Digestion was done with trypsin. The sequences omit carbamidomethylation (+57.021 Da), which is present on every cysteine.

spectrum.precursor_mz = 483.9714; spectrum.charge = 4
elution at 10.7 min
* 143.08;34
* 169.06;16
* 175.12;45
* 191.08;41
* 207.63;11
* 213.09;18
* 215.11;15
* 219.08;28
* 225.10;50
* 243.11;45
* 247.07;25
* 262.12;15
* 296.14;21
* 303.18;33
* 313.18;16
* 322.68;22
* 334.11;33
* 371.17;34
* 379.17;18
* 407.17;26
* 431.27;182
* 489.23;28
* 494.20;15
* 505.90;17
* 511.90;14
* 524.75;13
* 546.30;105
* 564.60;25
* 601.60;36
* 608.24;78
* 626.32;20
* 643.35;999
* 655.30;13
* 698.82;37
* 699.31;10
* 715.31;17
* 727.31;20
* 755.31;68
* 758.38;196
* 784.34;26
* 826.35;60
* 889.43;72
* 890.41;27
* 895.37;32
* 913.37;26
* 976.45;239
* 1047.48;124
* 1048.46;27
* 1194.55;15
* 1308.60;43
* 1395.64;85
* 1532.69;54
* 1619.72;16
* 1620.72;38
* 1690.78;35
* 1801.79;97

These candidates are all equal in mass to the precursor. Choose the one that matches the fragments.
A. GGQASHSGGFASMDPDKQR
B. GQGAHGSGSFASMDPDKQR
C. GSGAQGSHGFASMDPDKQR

A

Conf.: 99%
Fragment ions: y1 at 175.12 | int. SM-28 at 191.08 | y3-17(2+) at 207.63 | int. DP at 213.09 | a3 at 215.11 | int. SM at 219.08 | b3-18 at 225.10 | b3 at 243.11 | int. MD at 247.07 | int. GGF at 262.12 | b4-18 at 296.14 | y2 at 303.18 | y5-18(2+) at 313.18 | int. SMD at 334.11 | y3 at 431.27 | y4 at 546.30 | b7-17 at 608.24 | y5-17 at 626.32 | y5 at 643.35 | y6 at 758.38 | y7 at 889.43 | y8 at 976.45 | y9 at 1047.48 | y10 at 1194.55 | y12 at 1308.60 | y13 at 1395.64 | y14 at 1532.69 | y15 at 1619.72 | y16 at 1690.78 | y17-17 at 1801.79